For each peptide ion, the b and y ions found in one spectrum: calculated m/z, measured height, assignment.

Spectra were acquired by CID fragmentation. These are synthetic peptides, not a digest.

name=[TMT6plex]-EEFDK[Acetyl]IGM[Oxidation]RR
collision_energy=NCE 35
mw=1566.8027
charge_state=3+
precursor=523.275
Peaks
[409.737, 100] [y6++]
[750.351, 71] [b4]
[488.255, 12] [b2]
[920.456, 12] [b5]
[540.785, 10] [y8++]
[697.353, 10] [b9++]
[517.274, 8] [b6++]
[460.732, 6] [b5++]
[175.119, 4] [y1]
[359.213, 3] [b1]
[605.306, 3] [y9++]
[635.324, 3] [b3]
[331.220, 2] [y2]
[478.255, 2] [y3]
[467.250, 1] [y7++]
[535.277, 1] [y4]
[1033.540, 1] [b6]

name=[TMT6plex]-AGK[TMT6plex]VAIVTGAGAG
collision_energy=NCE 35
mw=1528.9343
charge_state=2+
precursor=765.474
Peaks
[692.440, 100] [b11++]
[663.929, 83] [b10++]
[727.958, 80] [b12++]
[628.411, 48] [b9++]
[549.376, 40] [b7++]
[499.842, 33] [b6++]
[599.900, 22] [b8++]
[998.676, 13] [b6]
[1097.745, 13] [b7]
[715.487, 11] [b3]
[885.592, 7] [b5]
[814.555, 5] [b4]
[358.229, 4] [b2]
[532.273, 4] [y7]
[433.204, 3] [y6]
[615.374, 3] [y12++]
[645.357, 3] [y8]
[716.394, 3] [y9]
[1198.792, 3] [b8]
[1229.741, 3] [y12]
[301.207, 2] [b1]
[586.864, 2] [y11++]
[815.462, 2] [y10]
[1172.720, 2] [y11]
[332.156, 1] [y5]

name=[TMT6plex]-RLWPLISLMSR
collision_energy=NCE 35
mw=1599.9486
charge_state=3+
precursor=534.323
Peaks
[593.308, 100] [y5]
[448.289, 85] [b5++]
[504.831, 63] [b6++]
[706.392, 63] [y6]
[506.276, 62] [y4]
[548.347, 46] [b7++]
[604.889, 38] [b8++]
[670.410, 37] [b9++]
[391.747, 27] [b4++]
[343.221, 21] [b3++]
[393.191, 21] [y3]
[713.926, 21] [b10++]
[916.528, 21] [y8]
[386.271, 15] [b1]
[895.572, 15] [b5]
[175.119, 13] [y1]
[499.355, 13] [b2]
[819.476, 13] [y7]
[685.435, 12] [b3]
[193.639, 10] [b1++]
[458.768, 10] [y8++]
[250.181, 6] [b2++]
[551.807, 6] [y9++]
[262.151, 4] [y2]
[353.699, 4] [y6++]
[608.350, 4] [y10++]
[1008.656, 4] [b6]
[1095.688, 4] [b7]
[1102.608, 4] [y9]
[297.157, 2] [y5++]
[410.241, 2] [y7++]

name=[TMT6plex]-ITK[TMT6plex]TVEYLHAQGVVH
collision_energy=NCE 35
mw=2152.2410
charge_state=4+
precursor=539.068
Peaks
[633.708, 100] [b13+++]
[703.937, 75] [b8++]
[600.685, 73] [b12+++]
[666.731, 61] [b14+++]
[647.395, 47] [b7++]
[565.863, 40] [b6++]
[515.313, 31] [b9+++]
[581.678, 21] [b11+++]
[610.331, 16] [y6]
[374.198, 11] [y7++]
[512.272, 9] [y9++]
[501.342, 8] [b5++]
[747.390, 7] [y7]
[576.793, 6] [y10++]
[772.466, 6] [b9++]
[156.077, 5] [y1]
[451.807, 4] [b4++]
[604.339, 4] [y14+++]
[626.328, 4] [y11++]
[255.145, 3] [y2]
[411.235, 3] [y4]
[430.741, 3] [y8++]
[444.302, 3] [b2]
[570.656, 3] [y13+++]
[807.985, 3] [b10++]
[343.254, 2] [b1]
[384.865, 2] [y10+++]
[401.284, 2] [b3++]
[676.852, 2] [y12++]
[872.014, 2] [b11++]
[950.059, 2] [b13++]
[417.888, 1] [y11+++]
[900.525, 1] [b12++]